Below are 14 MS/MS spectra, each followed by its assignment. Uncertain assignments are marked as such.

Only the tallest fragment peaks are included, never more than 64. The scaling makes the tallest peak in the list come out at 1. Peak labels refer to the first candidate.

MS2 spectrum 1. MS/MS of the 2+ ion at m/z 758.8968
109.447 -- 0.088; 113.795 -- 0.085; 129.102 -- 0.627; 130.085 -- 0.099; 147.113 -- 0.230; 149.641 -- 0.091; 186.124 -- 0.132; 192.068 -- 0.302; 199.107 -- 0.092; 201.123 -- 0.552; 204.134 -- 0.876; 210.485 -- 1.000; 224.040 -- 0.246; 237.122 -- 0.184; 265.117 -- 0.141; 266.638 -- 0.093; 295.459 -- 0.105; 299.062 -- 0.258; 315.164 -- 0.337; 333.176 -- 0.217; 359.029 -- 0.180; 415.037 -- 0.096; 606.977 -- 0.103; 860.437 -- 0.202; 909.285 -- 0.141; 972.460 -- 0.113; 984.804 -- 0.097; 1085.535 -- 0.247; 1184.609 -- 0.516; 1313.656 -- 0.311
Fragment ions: y1 +K (147.11), y2 +G (204.13), y3 +E (333.18), b8 (972.46), b9 +L (1085.54), b10 +V (1184.61), b11 +E (1313.66), y1-H2O (129.10), y1-NH3 (130.09), y2-H2O (186.12), y3-H2O (315.16), a2 (201.12)
Putative peptide: DISEIREELVEGK - high, 90%

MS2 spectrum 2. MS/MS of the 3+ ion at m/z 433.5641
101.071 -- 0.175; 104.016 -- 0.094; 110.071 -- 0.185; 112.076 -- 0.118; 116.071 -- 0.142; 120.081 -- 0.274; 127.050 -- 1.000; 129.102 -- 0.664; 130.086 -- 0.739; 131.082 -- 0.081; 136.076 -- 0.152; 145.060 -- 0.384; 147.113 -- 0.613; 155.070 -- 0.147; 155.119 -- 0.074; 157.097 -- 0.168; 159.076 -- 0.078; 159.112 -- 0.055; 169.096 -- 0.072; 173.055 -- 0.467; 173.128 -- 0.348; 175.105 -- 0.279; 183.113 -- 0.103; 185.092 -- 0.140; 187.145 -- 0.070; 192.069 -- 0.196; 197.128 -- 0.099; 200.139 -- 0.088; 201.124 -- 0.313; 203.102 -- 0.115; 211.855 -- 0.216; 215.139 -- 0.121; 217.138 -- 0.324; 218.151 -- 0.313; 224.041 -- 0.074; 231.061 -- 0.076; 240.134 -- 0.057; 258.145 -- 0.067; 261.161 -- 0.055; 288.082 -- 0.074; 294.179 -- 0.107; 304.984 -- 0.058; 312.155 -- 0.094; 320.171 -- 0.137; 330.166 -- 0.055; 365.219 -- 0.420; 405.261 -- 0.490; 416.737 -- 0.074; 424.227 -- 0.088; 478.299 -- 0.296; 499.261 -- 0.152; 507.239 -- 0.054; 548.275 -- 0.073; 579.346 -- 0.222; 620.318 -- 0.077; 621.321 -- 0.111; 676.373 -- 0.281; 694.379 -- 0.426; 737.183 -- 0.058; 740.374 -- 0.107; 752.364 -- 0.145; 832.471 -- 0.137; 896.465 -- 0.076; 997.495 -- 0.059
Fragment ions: y1 +K (147.11), y3 +GG (261.16), y3++ (131.08), b10++ (548.28), y1-H2O (129.10), y1-NH3 (130.09), imm. Q (101.07), imm. Y (136.08)
Putative peptide: KSM[Oxidation]LYSLQAGGK - low, 40%

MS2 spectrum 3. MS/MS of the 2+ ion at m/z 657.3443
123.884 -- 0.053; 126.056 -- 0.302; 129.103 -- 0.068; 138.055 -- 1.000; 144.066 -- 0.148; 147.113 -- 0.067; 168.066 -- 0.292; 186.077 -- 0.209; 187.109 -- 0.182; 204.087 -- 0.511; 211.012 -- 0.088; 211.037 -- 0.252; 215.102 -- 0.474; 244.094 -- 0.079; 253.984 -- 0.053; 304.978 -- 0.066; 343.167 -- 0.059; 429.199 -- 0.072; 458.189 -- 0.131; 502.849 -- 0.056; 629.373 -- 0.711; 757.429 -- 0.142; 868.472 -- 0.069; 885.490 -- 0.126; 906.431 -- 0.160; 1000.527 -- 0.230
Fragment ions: y1 +K (147.11), y6 (629.37), y7 +Q (757.43), y8 +Q (885.49), b2 +VD (215.10), b4 +VD (429.20), y1-H2O (129.10), a2 (187.11), internal-DVDQ (458.19)
Putative peptide: VDVDQQPARGTK - very high, 99%

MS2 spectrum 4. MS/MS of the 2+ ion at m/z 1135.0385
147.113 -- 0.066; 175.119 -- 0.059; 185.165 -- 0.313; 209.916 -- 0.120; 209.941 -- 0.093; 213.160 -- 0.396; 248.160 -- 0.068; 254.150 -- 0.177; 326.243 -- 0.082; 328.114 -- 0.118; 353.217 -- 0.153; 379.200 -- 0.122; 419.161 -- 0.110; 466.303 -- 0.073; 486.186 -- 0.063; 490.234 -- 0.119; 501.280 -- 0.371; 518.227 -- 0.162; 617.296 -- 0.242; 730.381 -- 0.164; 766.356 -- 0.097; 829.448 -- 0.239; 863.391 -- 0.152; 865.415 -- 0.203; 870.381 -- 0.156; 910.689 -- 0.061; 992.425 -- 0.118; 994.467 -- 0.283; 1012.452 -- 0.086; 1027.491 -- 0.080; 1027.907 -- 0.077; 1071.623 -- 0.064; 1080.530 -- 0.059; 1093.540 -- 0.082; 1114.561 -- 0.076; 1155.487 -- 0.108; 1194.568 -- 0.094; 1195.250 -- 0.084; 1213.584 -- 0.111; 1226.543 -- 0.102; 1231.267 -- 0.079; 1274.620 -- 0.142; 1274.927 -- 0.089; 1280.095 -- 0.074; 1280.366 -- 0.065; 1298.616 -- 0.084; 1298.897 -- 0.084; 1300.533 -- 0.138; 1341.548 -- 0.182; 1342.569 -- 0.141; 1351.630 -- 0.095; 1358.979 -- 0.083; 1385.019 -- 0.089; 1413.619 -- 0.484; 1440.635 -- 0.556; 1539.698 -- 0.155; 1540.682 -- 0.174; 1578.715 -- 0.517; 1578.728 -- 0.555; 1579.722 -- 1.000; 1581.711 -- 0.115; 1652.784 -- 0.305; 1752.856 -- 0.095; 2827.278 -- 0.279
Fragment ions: y1 +R (175.12), y4 +PQT (501.28), y7 +GC[+71.0371]M (863.39), y8 +E (992.43), y9 +Y (1155.49), y10 +A (1226.54), y11 +D (1341.55), y12 +V (1440.64), y13 +V (1539.70), y14 +L (1652.78), b4 (419.16), b5 +V (518.23), b6 +V (617.30), b7 +L (730.38), b8 +V (829.45), b11 +VDA (1114.56), a5 (490.23)
Putative peptide: M[+15.9949]VDGVVLVVDAYEGC[+71.0371]MPQTR - high, 90%

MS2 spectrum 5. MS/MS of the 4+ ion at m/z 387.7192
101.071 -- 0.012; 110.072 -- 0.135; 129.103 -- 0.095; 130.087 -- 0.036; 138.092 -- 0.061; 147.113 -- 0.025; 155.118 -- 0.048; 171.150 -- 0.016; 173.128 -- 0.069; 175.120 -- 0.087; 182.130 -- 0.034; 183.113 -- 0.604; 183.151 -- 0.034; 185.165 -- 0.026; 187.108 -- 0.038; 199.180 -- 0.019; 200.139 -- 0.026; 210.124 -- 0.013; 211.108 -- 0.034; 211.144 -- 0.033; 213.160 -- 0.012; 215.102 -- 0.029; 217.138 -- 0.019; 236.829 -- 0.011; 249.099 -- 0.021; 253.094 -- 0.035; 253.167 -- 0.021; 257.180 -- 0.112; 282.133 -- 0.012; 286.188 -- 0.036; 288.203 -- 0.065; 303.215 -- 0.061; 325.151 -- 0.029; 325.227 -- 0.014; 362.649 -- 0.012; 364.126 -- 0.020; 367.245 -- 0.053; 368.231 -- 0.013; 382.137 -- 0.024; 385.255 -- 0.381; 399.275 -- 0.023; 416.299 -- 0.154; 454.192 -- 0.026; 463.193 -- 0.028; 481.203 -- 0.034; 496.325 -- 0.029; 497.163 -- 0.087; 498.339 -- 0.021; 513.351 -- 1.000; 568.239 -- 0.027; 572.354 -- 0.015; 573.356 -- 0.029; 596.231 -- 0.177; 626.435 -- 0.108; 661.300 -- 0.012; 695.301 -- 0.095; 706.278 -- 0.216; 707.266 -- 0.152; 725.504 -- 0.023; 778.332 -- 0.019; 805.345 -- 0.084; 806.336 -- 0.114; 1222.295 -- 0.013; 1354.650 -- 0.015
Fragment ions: y1 +K (147.11), y2 +R (303.22), y3 +L (416.30), y4 +P (513.35), y4++ (257.18), y5 +L (626.44), y6 +V (725.50), b6++ (362.65), y1-H2O (129.10), y1-NH3 (130.09), y2-NH3 (286.19), y3-NH3 (399.28), y4-NH3 (496.33), b2-H2O (210.12), b2-NH3 (211.11), b3-H2O (325.15), b4-H2O (454.19), b6-H2O (706.28), b6-NH3 (707.27), b7-H2O (805.35), b7-NH3 (806.34), a1 (101.07), a2 (200.14), internal-LP-CO (183.15), internal-VL-CO (185.17), internal-VD-CO (187.11), internal-LP (211.14), internal-VL (213.16), internal-VD (215.10), internal-HD (253.09), internal-DEH-H2O (364.13), internal-PLR (367.25), internal-DEH (382.14), internal-VDEH (481.20), internal-DEHD (497.16), imm. H (110.07)
Putative peptide: QVDEHDVVLPLRK - very high, 99%

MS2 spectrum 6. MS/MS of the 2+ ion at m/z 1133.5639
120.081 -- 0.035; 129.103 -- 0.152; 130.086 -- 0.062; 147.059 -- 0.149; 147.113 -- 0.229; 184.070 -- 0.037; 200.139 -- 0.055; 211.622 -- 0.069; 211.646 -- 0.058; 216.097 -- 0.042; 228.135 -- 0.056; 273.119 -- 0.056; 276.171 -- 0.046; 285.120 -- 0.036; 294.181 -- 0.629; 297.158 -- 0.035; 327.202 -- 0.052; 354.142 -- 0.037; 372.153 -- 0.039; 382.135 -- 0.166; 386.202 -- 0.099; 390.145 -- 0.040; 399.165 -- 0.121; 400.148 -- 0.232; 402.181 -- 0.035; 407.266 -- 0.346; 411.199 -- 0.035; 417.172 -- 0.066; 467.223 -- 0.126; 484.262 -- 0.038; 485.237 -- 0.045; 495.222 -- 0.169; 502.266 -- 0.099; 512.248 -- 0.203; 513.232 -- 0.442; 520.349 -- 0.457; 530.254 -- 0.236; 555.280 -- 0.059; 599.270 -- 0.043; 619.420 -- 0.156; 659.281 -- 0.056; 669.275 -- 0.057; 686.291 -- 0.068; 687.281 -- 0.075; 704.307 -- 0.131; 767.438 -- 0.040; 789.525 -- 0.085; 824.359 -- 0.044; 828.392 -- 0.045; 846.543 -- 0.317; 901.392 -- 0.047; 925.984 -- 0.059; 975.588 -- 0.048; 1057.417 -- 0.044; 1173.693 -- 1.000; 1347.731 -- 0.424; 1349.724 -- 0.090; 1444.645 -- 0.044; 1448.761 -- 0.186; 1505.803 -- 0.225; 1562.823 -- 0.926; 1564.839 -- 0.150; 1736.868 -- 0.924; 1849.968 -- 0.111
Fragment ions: y1 +K (147.11), y2 +F (294.18), y3 +L (407.27), y4 +L (520.35), y5 +V (619.42), y7 +GL (789.53), y8 +G (846.54), y9 +E (975.59), y11 +PT (1173.69), y12 +C[+71.0371] (1347.73), y14 +GT (1505.80), y15 +G (1562.82), y16 +C[+71.0371] (1736.87), y17 +L (1849.97), b5 (417.17), b6 +L (530.25), b7 +C[+71.0371] (704.31), y1-H2O (129.10), y1-NH3 (130.09), y2-H2O (276.17), b3-H2O (184.07), b4-H2O (285.12), b5-H2O (399.17), b5-NH3 (400.15), b6-H2O (512.25), b6-NH3 (513.23), b7-H2O (686.29), b7-NH3 (687.28), b10-H2O (901.39), internal-NL-CO (200.14), internal-TN (216.10), internal-NL (228.14), internal-GTN (273.12), internal-GGLV (327.20), internal-GTNL (386.20), internal-C[+71.0371]GGT (390.15), internal-NLC[+71.0371] (402.18), internal-PTEGGL (555.28), imm. F (120.08)
Putative peptide: GSGTNLC[+71.0371]GGTC[+71.0371]PTEGGLVLLFK - high, 90%

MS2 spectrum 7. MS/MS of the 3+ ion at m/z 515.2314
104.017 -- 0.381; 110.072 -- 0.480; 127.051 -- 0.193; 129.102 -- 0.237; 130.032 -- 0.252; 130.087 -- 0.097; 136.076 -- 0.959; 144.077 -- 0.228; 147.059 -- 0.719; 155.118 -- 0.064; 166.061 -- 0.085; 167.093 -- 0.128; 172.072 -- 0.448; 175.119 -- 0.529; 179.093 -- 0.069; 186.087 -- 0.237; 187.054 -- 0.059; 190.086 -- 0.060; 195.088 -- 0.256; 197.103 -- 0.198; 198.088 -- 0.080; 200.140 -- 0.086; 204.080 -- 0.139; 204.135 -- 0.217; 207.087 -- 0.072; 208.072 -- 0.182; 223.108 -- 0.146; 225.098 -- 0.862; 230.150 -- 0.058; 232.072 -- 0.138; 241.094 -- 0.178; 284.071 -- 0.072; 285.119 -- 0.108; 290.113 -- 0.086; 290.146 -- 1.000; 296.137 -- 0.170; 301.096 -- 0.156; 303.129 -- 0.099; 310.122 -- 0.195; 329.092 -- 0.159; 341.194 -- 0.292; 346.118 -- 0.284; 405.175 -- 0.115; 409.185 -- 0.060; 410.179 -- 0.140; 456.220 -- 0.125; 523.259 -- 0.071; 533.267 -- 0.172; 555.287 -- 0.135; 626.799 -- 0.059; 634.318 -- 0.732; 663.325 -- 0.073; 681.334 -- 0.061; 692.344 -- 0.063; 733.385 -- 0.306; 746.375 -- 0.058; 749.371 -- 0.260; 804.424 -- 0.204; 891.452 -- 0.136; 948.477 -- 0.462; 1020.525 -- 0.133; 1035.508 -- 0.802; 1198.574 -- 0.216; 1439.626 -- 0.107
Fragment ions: y1 +R (175.12), y2 +D (290.15), y3 +D (405.18), y4 +K (533.27), y5 +T (634.32), y6 +V (733.39), y7 +A (804.42), y8 +S (891.45), y9 +G (948.48), y10 +S (1035.51), y11 +Y (1198.57), b2 +NG (172.07), b3 +C[+71.0371] (346.12), b3-NH3 (329.09), a2 (144.08), internal-TK (230.15), internal-SGSA (303.13), imm. Y (136.08)
Putative peptide: NGC[+71.0371]YSGSAVTKDDR - high, 90%

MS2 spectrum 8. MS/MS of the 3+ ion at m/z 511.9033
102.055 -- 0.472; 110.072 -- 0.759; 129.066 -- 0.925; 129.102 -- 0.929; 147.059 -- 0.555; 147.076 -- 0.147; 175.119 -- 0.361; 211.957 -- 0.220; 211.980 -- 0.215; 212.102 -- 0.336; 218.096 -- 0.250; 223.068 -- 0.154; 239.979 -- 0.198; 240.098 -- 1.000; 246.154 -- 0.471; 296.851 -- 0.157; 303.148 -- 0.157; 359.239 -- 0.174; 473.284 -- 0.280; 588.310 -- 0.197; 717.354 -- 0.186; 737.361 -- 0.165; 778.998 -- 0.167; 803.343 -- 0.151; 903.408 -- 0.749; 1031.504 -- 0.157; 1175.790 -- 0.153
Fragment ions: y1 +R (175.12), y2 +A (246.15), y3 +L (359.24), y4 +N (473.28), y5 +D (588.31), y6 +E (717.35), y8 +GE (903.41), y9 +K (1031.50), b2-H2O (240.10), a1 (102.06), internal-C[+71.0371]K (303.15)
Putative peptide: EQAC[+71.0371]KGEEDNLAR - high, 90%

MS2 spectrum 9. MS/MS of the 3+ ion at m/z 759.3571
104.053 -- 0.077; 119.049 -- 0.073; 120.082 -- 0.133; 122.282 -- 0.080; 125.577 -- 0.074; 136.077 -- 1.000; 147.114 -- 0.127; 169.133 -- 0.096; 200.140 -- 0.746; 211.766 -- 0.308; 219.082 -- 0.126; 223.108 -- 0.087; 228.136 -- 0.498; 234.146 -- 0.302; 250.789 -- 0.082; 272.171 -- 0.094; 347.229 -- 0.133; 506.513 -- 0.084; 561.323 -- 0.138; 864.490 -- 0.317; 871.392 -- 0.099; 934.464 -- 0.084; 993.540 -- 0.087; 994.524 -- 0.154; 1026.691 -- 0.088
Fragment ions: y1 +K (147.11), y2 +S (234.15), y3 +I (347.23), y5 +DV (561.32), y8 +GFV (864.49), y9 +E (993.54), b2 +NI (228.14), a2 (200.14), internal-SM (219.08), imm. M (104.05), imm. F (120.08), imm. Y (136.08)
Putative peptide: NIMQSMVDNSYEGFVDVISK - high, 90%

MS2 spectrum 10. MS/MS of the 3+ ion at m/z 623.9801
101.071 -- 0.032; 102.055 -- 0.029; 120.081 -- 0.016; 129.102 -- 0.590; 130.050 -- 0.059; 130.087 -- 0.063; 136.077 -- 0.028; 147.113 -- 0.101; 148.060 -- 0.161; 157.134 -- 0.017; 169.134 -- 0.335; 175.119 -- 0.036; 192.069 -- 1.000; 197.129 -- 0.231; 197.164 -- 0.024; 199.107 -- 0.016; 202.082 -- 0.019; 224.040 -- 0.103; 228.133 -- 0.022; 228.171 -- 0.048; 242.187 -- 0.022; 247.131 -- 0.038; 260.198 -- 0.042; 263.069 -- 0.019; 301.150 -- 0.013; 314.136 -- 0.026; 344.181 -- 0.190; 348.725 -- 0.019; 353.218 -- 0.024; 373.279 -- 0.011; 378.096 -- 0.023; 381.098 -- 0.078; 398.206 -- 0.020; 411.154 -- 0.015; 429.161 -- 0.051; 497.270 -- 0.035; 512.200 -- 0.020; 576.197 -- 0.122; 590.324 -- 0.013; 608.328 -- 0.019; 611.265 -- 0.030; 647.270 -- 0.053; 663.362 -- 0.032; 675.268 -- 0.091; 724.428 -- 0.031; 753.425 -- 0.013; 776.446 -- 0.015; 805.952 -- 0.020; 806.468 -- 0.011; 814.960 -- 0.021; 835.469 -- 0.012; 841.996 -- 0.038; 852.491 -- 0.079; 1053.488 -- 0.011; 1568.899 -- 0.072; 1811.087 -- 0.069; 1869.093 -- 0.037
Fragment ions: y1 +E (148.06), y2 +V (247.13), y3 +P (344.18), b2 +VK (228.17), b7 (724.43), b8 +Q (852.49), y1-H2O (130.05), b8-NH3 (835.47), imm. Q (101.07), imm. E (102.06)
Putative peptide: VKPVSNVQPTDDM[Oxidation]VPVE - high, 90%

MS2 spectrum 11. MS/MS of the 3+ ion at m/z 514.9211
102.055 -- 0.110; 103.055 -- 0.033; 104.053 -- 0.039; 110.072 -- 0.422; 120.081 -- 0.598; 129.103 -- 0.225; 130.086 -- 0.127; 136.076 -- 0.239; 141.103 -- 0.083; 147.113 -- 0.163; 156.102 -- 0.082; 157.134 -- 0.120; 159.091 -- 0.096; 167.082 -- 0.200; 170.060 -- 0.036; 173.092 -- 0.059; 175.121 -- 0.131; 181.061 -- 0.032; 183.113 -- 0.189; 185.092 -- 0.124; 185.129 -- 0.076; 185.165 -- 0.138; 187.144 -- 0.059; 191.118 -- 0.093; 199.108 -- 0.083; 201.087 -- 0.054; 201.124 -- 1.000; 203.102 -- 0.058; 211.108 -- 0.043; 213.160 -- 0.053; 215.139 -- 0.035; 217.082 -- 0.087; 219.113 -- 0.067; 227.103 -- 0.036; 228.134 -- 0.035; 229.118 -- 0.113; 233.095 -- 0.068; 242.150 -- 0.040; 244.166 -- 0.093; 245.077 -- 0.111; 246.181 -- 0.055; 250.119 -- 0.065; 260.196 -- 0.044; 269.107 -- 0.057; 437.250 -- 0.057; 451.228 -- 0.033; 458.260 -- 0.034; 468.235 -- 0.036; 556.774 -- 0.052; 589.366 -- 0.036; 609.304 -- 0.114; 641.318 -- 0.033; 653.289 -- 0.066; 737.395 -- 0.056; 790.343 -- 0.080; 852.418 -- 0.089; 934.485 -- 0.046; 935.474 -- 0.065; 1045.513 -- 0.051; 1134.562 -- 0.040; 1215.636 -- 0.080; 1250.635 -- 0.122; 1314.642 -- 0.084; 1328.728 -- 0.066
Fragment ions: y1 +R (175.12), y3 +VY (437.25), y5 +GD (609.30), y6 +K (737.40), y7 +D (852.42), y9++ +LM[Oxidation] (556.77), y11 +TT (1314.64), b2 +DI (229.12), y11-CH4SO (1250.64), b2-H2O (211.11), a2 (201.12), imm. M (104.05), imm. Y (136.08)
Putative peptide: DITTLM[Oxidation]DKGDVYR - very high, 99%

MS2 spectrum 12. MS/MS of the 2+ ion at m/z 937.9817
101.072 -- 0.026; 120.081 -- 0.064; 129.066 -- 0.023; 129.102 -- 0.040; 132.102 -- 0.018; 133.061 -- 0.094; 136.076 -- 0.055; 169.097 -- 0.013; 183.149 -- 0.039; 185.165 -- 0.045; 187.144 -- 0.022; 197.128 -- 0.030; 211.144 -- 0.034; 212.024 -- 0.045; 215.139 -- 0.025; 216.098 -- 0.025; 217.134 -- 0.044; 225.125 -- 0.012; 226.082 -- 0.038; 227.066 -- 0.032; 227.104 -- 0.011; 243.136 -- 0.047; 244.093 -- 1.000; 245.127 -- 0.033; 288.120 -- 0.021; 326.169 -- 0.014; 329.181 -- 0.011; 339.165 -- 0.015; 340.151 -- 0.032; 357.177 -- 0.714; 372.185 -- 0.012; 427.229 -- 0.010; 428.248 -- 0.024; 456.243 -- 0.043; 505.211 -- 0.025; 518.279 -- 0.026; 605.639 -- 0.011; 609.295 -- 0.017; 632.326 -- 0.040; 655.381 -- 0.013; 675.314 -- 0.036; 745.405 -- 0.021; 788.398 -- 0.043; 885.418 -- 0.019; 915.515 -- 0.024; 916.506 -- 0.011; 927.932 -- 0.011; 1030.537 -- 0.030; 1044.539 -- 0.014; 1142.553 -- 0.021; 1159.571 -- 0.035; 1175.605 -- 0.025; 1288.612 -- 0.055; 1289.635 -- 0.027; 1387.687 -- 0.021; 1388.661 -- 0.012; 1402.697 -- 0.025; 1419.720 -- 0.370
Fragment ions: y1 +I (132.10), y4 +KEE (518.28), y5 +N (632.33), y6 +L (745.41), y8 +GL (915.52), y10 +ME (1175.61), y12 +PF (1419.72), b2 +DQ (244.09), b3 +L (357.18), b4 +V (456.24), y2-H2O (243.14), y12-NH3 (1402.70), b2-H2O (226.08), b2-NH3 (227.07), b3-H2O (339.17), b3-NH3 (340.15), a2 (216.10), a3 (329.18), a4 (428.25), internal-VP (197.13), internal-PF-CO (217.13), internal-PF (245.13), internal-NKE (372.19), internal-PFME (505.21), internal-PFMEGL (675.31), imm. Q (101.07), imm. F (120.08)
Putative peptide: DQLVPFMEGLLNKEEI - very high, 99%

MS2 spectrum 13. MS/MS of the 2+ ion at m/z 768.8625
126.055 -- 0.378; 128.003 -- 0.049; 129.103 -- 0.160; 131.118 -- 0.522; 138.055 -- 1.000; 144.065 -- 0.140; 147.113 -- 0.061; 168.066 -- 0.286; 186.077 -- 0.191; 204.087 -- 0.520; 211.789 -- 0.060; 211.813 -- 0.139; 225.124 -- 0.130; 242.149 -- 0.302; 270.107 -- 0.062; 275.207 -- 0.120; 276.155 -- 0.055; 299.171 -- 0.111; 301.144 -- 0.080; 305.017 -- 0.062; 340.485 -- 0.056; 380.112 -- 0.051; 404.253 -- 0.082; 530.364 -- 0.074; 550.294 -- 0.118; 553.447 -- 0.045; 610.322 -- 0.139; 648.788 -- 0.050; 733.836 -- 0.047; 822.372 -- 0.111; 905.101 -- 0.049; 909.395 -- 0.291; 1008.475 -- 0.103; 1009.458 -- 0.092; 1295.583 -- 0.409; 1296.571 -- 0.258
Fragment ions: y1 +K (147.11), y2 +K (275.21), y3 +E (404.25), y6 +C[+71.0371]ED (822.37), y7 +S (909.40), y8 +V (1008.48), y11 +GTE (1295.58), b2 +LQ (242.15), b3 +G (299.17), y1-H2O (129.10), b2-NH3 (225.12), b6-H2O (610.32)
Putative peptide: LQGTEVSC[+71.0371]EDEKK - high, 90%

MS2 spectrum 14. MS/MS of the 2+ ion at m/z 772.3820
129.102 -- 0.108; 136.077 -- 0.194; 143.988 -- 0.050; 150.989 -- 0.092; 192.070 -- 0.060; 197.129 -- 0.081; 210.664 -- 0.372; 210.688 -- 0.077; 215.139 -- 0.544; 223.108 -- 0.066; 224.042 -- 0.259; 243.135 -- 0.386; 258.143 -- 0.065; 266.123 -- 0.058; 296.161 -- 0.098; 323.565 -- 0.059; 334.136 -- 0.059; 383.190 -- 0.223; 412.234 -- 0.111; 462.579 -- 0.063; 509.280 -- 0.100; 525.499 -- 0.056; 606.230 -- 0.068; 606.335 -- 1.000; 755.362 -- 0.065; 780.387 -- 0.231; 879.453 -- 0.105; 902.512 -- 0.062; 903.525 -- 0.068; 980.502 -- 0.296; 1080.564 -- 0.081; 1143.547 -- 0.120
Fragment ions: y3 +HQK (412.23), y4 +P (509.28), y5 +P (606.34), y6 +C[+71.0371] (780.39), y7 +V (879.45), y8 +T (980.50), y9 +Y (1143.55), b2 +EL (243.14), y1-H2O (129.10), y2-NH3 (258.14), b3-H2O (296.16), b4-H2O (383.19), a2 (215.14), internal-HQ (266.12), imm. Y (136.08)
Putative peptide: ELASYTVC[+71.0371]PPHQK - high, 90%

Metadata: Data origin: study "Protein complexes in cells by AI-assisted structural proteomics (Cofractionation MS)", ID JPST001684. Sample: Bacillus subtilis subsp. subtilis str. 168. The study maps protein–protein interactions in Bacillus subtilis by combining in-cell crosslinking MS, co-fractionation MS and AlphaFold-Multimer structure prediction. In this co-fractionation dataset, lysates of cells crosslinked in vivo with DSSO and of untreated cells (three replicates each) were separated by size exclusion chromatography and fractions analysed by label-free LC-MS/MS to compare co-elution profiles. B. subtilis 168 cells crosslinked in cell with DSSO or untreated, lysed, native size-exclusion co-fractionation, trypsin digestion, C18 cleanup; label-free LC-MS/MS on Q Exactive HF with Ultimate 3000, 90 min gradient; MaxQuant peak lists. The peptides come from proteins digested with trypsin.